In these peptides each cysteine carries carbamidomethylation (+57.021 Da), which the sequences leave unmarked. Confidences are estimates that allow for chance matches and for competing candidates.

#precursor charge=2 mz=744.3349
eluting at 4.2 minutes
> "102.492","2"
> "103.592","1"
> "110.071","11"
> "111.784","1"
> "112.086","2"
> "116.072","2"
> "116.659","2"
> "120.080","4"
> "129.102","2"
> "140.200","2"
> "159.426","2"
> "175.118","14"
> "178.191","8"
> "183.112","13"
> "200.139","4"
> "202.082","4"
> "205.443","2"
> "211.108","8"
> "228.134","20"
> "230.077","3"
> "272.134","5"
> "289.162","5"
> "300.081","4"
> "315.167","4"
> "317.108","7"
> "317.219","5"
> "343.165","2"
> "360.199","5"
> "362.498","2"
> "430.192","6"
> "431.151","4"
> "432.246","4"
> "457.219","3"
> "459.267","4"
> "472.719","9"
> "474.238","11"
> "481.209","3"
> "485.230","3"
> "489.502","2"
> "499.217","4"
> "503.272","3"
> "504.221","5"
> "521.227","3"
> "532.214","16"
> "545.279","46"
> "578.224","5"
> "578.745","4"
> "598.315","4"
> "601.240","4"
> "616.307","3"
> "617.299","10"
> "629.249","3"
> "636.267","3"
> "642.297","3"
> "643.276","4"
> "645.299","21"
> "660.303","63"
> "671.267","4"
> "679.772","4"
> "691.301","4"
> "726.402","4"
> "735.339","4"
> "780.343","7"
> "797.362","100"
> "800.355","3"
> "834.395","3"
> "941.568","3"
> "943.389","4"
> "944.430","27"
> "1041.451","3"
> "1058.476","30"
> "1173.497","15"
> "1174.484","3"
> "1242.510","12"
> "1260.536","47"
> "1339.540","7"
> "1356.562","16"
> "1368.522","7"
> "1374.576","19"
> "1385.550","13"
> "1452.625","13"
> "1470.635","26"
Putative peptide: LNSDNFHDANANR (0.99)
Elemental formula: C60H90N22O23; Error: +0.2 ppm; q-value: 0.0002; Neutral mass: 1486.655 Da; Residues whose order the peaks leave open: none
Labelled peaks:
110.071  immonium H
112.086  immonium R-NH3
120.080  immonium F
175.118  y1
200.139  a2
202.082  int. NS
211.108  b2-NH3
228.134  b2
230.077  int. DN
272.134  y2-NH3
289.162  y2
315.167  b3
317.108  int. NSD
360.199  y3
430.192  b4
431.151  int. NSDN
457.219  y4-NH3
472.719  y8++
474.238  y4
521.227  y9-NH3++
545.279  y5
578.745  y10-NH3++
642.297  y6-H2O
643.276  y6-NH3
660.303  y6
691.301  b6
780.343  y7-NH3
797.362  y7
943.389  b8
944.430  y8
1041.451  y9-NH3
1058.476  y9
1173.497  y10
1242.510  y11-H2O
1260.536  y11
1356.562  y12-H2O
1374.576  y12

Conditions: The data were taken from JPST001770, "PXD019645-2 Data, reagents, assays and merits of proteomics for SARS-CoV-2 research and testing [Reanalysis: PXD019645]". Proteins were subjected to digestion with trypsin. Measurements were performed with Orbitrap Fusion Lumos as the instrument.